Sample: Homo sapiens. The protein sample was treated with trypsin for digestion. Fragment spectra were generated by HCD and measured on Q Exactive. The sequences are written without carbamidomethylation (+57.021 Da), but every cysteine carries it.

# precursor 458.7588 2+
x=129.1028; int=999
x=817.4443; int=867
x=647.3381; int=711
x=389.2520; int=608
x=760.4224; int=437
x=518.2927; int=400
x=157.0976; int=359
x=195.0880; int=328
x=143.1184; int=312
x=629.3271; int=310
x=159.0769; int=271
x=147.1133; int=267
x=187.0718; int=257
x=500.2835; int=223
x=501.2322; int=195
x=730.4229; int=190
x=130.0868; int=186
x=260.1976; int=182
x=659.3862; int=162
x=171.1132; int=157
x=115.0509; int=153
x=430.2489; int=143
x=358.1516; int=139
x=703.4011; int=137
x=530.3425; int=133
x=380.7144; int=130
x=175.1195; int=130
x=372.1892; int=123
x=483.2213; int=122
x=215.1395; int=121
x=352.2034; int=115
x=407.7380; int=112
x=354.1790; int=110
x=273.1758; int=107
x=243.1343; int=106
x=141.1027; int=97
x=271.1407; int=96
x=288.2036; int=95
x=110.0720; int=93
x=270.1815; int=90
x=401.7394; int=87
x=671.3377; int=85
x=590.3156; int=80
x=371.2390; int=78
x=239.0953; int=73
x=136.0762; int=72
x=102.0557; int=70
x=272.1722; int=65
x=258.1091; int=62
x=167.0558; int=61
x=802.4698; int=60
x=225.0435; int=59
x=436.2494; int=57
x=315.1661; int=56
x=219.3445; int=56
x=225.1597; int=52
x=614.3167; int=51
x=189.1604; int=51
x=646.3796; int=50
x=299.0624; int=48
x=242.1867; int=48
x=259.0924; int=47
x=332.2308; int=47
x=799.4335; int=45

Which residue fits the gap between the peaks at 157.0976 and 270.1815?
The two peaks differ by 113.0839; this matches leucine or isoleucine (L/I), residue mass 113.0841.

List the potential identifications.
VGIEEK[GG]K
ID confidence: 99%

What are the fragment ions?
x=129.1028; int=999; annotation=a2
x=817.4443; int=867; annotation=y6
x=647.3381; int=711; annotation=y4
x=389.2520; int=608; annotation=y2
x=760.4224; int=437; annotation=y5
x=518.2927; int=400; annotation=y3
x=157.0976; int=359; annotation=b2
x=195.0880; int=328; annotation=n/a
x=143.1184; int=312; annotation=GI-CO internal
x=629.3271; int=310; annotation=y4-H2O
x=159.0769; int=271; annotation=n/a
x=147.1133; int=267; annotation=y1
x=187.0718; int=257; annotation=n/a
x=500.2835; int=223; annotation=y3-H2O
x=501.2322; int=195; annotation=EEK[GG] internal
x=730.4229; int=190; annotation=n/a
x=130.0868; int=186; annotation=y1-NH3
x=260.1976; int=182; annotation=n/a
x=659.3862; int=162; annotation=n/a
x=171.1132; int=157; annotation=GI internal
x=115.0509; int=153; annotation=n/a
x=430.2489; int=143; annotation=n/a
x=358.1516; int=139; annotation=n/a
x=703.4011; int=137; annotation=n/a
x=530.3425; int=133; annotation=n/a
x=380.7144; int=130; annotation=y5++
x=175.1195; int=130; annotation=n/a
x=372.1892; int=123; annotation=EK[GG] internal
x=483.2213; int=122; annotation=EEK[GG]-H2O internal
x=215.1395; int=121; annotation=IE-CO internal
x=352.2034; int=115; annotation=n/a
x=407.7380; int=112; annotation=n/a
x=354.1790; int=110; annotation=EK[GG]-H2O internal
x=273.1758; int=107; annotation=n/a
x=243.1343; int=106; annotation=IE internal
x=141.1027; int=97; annotation=n/a
x=271.1407; int=96; annotation=n/a
x=288.2036; int=95; annotation=n/a
x=110.0720; int=93; annotation=n/a
x=270.1815; int=90; annotation=b3
x=401.7394; int=87; annotation=n/a
x=671.3377; int=85; annotation=n/a
x=590.3156; int=80; annotation=n/a
x=371.2390; int=78; annotation=y2-H2O
x=239.0953; int=73; annotation=n/a
x=136.0762; int=72; annotation=n/a
x=102.0557; int=70; annotation=Imm-E
x=272.1722; int=65; annotation=n/a
x=258.1091; int=62; annotation=n/a
x=167.0558; int=61; annotation=n/a
x=802.4698; int=60; annotation=n/a
x=225.0435; int=59; annotation=n/a
x=436.2494; int=57; annotation=n/a
x=315.1661; int=56; annotation=y4-H2O++
x=219.3445; int=56; annotation=n/a
x=225.1597; int=52; annotation=n/a
x=614.3167; int=51; annotation=IEEK[GG] internal
x=189.1604; int=51; annotation=n/a
x=646.3796; int=50; annotation=n/a
x=299.0624; int=48; annotation=n/a
x=242.1867; int=48; annotation=a3
x=259.0924; int=47; annotation=EE internal
x=332.2308; int=47; annotation=n/a
x=799.4335; int=45; annotation=y6-H2O

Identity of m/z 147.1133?
Peak m/z 147.1133 -> y1: the last residue (K), charge 1+.

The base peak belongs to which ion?
What appears at m/z 129.1028 is a2, namely the first 2 residues (VG), charge 1+, minus CO.